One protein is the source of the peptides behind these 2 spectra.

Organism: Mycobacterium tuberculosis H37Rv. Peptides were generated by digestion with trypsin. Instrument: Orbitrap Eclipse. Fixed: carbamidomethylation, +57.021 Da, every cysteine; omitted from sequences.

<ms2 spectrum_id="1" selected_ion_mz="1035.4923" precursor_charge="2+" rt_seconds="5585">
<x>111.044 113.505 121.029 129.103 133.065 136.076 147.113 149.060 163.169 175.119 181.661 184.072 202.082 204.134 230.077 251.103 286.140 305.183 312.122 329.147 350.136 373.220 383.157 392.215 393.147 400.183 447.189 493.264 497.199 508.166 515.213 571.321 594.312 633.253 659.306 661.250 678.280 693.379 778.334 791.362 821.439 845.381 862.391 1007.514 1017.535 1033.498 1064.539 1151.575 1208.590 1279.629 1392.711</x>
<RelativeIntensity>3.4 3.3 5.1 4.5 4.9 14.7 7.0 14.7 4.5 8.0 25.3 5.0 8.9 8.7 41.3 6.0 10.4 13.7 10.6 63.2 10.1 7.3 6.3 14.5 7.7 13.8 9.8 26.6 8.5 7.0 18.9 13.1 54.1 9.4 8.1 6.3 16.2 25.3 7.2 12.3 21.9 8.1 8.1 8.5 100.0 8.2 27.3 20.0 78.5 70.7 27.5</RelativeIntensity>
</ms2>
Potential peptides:
* NDVADYLAGSGWQVTTSTGK (confidence 99%)
Interpreted peaks: 147.113 = y1, 204.134 = y2, 305.183 = y3, 392.215 = y4, 493.264 = y5, 594.312 = y6, 693.379 = y7, 821.439 = y8, 1007.514 = y9, 1064.539 = y10, 1151.575 = y11, 1208.590 = y12, 1279.629 = y13, 1392.711 = y14, 230.077 = b2, 329.147 = b3, 400.183 = b4, 515.213 = b5, 678.280 = b6, 791.362 = b7, 862.391 = b8, 129.103 = y1-H2O, 312.122 = b3-NH3, 383.157 = b4-NH3, 497.199 = b5-H2O, 661.250 = b6-NH3, 202.082 = a2, 286.140 = int(DVA), 350.136 = int(ADY), 136.076 = imm(Y)

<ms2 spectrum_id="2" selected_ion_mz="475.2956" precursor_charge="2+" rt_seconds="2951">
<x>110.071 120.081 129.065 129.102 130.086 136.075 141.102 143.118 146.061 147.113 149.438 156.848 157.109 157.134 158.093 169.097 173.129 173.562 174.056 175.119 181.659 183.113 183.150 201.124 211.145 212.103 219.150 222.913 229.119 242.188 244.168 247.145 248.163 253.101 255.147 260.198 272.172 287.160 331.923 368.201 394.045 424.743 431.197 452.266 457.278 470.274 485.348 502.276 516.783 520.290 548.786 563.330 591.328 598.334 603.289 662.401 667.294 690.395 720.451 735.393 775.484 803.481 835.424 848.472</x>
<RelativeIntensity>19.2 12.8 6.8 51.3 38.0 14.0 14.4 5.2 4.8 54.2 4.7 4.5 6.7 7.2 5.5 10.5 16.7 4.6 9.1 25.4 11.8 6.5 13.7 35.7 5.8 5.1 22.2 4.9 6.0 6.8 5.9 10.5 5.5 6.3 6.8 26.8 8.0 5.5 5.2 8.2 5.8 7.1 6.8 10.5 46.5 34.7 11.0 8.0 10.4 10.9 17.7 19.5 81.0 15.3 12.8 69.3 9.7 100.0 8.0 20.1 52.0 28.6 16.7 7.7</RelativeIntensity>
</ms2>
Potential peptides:
* RYISAVLK (confidence 95%)
Interpreted peaks: 147.113 = y1, 260.198 = y2, 520.290 = b4, 591.328 = b5, 690.395 = b6, 803.481 = b7, 129.102 = y1-H2O, 130.086 = y1-NH3, 242.188 = y2-H2O, 502.276 = b4-H2O, 287.160 = b5-H2O^2+, 563.330 = a5, 662.401 = a6, 775.484 = a7, 136.075 = imm(Y)
Probably co-isolated: GASLTM(+15.99)LHQPTPR (3+, m/z 475.58): 129.065 = b2, 175.119 = y1, 272.172 = y2, 470.274 = y4, 598.334 = y5, 735.393 = y6, 848.472 = y7

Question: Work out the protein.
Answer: Putative S-adenosyl-L-methionine-dependent methyltransferase Rv3399 (Rv3399, P9WFH1).

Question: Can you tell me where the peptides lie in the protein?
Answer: NDVADYLAGSGWQVTTSTGK (299-318), RYISAVLK (341-348).

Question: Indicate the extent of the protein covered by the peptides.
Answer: Covered: 28 of 348 residues = 8%.